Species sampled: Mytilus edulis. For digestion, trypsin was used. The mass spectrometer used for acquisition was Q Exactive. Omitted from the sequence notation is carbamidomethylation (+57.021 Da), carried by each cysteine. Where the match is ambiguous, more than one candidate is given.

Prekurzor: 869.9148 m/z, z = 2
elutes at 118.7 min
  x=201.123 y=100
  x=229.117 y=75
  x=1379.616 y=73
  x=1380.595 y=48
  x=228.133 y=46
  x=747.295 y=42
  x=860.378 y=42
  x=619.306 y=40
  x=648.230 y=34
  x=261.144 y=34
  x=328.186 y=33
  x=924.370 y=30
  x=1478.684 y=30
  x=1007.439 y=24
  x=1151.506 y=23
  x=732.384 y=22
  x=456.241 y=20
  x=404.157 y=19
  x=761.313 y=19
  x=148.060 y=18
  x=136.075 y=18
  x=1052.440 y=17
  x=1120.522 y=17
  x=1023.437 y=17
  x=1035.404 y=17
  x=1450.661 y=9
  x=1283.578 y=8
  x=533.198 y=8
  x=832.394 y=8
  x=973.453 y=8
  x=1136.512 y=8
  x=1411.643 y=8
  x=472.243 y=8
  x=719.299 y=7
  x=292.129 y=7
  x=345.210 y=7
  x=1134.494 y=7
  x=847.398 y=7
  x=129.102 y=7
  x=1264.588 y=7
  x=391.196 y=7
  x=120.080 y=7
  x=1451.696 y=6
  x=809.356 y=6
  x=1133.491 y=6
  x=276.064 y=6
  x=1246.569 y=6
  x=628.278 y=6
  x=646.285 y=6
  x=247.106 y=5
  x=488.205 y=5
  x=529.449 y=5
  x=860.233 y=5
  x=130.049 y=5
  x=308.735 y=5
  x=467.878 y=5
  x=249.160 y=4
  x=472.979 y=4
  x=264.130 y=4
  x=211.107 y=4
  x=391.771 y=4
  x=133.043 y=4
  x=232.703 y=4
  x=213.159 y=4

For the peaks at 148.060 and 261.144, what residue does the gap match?
The difference is 113.084, which corresponds to leucine or isoleucine (L/I), residue mass 113.084.

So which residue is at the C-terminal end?
It is glutamate (E).

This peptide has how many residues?
Length: 14 residues.

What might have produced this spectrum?
DIVQYICDKEDVIE (99%)

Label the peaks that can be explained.
y1 +E at 148.060, y2 +I at 261.144, y7 at 847.398, y9 +IC at 1120.522, y10 +Y at 1283.578, y11 +Q at 1411.643, b2 +DI at 229.117, b3 +V at 328.186, b4 +Q at 456.241, b5 +Y at 619.306, b6 +I at 732.384, b8 +CD at 1007.439, b10 +KE at 1264.588, b11 +D at 1379.616, b12 +V at 1478.684, y1-H2O at 130.049, b2-H2O at 211.107, b10-H2O at 1246.569, a2 at 201.123, internal IV at 213.159, internal VQ at 228.133, internal CD at 276.064, internal QY at 292.129, internal VQY at 391.196, internal CDK at 404.157, internal CDKE at 533.198, immonium C(cam) at 133.043, immonium Y at 136.075

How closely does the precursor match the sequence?
The theoretical value, m/z 869.9138, yields a relative error of +1.1 ppm.